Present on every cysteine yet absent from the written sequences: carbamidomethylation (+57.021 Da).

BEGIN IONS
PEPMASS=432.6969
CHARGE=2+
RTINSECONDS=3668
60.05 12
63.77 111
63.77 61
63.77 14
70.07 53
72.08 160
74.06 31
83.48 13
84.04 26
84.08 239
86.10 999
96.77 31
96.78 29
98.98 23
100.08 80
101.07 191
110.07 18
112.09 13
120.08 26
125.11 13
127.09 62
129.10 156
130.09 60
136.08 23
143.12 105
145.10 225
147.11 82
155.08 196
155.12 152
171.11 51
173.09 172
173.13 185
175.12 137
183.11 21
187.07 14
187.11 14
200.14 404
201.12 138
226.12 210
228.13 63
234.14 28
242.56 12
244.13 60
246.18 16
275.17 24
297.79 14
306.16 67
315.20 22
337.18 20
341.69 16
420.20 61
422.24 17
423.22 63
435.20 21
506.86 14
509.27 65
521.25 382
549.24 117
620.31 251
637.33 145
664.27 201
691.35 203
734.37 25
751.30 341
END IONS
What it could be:
- LSDNEMR (prob. 0.99)
Modified residues: none; Molecular formula: C33H57N11O14S; Precursor error: -1.7 ppm; Matched intensity: 34%; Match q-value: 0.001; Neutral mass: 863.379 Da; Order not shown by the fragments: none
Peak identities:
* 60.05 = Imm-S
* 84.04 = Imm-E-H2O
* 86.10 = Imm-L/I
* 112.09 = Imm-R-NH3
* 173.13 = a2
* 175.12 = y1
* 183.11 = b2-H2O
* 201.12 = b2
* 306.16 = y2
* 435.20 = y3
* 549.24 = y4
* 664.27 = y5
* 751.30 = y6

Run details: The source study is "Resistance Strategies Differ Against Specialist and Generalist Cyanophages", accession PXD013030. Recorded for this sample: organism: Synechococcus; treatment: cyanophage infection. The sample was digested using trypsin. Fragmentation was carried out by HCD, with Q Exactive as the instrument.